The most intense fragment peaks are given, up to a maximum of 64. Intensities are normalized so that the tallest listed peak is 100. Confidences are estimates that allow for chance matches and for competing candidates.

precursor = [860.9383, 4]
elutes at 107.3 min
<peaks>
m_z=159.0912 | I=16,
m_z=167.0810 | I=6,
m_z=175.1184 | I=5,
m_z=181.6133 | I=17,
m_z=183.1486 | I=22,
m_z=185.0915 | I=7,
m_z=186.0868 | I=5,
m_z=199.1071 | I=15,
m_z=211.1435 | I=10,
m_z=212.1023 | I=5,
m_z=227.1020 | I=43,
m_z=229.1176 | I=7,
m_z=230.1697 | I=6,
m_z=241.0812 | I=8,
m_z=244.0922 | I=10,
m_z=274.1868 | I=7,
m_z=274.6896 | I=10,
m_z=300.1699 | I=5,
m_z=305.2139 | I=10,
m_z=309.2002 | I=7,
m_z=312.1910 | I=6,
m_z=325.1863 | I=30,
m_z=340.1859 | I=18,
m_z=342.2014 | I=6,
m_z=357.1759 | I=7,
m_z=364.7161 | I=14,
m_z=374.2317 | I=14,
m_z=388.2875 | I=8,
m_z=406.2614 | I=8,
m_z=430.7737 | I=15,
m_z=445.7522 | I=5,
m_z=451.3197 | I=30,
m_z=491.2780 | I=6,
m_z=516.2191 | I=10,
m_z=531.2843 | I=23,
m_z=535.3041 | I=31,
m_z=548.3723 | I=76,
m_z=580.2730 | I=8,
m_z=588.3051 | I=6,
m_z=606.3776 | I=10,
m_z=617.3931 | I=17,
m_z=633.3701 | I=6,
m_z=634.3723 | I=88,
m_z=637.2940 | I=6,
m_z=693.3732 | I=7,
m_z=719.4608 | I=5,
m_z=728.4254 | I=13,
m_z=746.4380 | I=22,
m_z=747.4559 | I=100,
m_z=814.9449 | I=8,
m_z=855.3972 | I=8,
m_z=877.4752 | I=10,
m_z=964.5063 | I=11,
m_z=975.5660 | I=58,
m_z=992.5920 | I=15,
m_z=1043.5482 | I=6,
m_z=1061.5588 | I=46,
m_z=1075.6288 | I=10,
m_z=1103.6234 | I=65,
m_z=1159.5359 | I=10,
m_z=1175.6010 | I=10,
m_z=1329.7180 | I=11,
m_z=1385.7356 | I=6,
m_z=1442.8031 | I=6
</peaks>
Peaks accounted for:
y1 +K(tmtpro) 451.3197
y2 +P 548.3723
y2 2+ 274.6896
y7 1159.5359
y7 2+ 580.2730
y8 2+ +N 637.2940
b1 +(tmtpro)-T 406.2614
b2 +E 535.3041
b3 +V 634.3723
b4 +L 747.4559
b6 +LD 975.5660
b7 +Q 1103.6234
b9 +PE 1329.7180
b10 +I 1442.8031
y3-H3PO4 617.3931
y3-H3PO4 2+ 309.2002
y4-H3PO4 746.4380
y5-H3PO4 877.4752
y6-H3PO4 964.5063
y7-H3PO4 1061.5588
y7-H3PO4 2+ 531.2843
y8-H3PO4 1175.6010
y8-H3PO4 2+ 588.3051
y10-H3PO4 1385.7356
y10-H3PO4 2+ 693.3732
a3 606.3776
a4 719.4608
a7 1075.6288
int PS-H2O 167.0810
int PI-CO 183.1486
int PS 185.0915
int GQ 186.0868
int PE-CO 199.1071
int PI 211.1435
int NP 212.1023
int PE 227.1020
int EV 229.1176
int DQ 244.0922
int IW 300.1699
int PIN 325.1863
int PEI 340.1859
int EVL 342.2014
int LDQ 357.1759
imm W 159.0912
cleaved tag 305.2139
Best candidate: (tmtpro)-TEVLLDQPEIWGSGQPINPSMES(ph)PK(tmtpro)
Estimated probability: 99%
Calculated mass: 3439.7232 Da | Precursor mass error: +0.3 ppm | Backbone bonds with an ion: 12 of 24 | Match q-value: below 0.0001 | Protein: SH3-containing GRB2-like protein 3-interacting protein 1 (SGIP1, Q9BQI5) | Residues the ladder does not order: L5-D6, P8-E9, W11-I17, P19-S23

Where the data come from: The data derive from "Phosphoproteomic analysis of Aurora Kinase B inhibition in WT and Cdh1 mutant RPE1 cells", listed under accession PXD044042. The sample under study is from Homo sapiens. Protease for the digest: trypsin. The instrument was Orbitrap Eclipse, and the fragmentation method was HCD.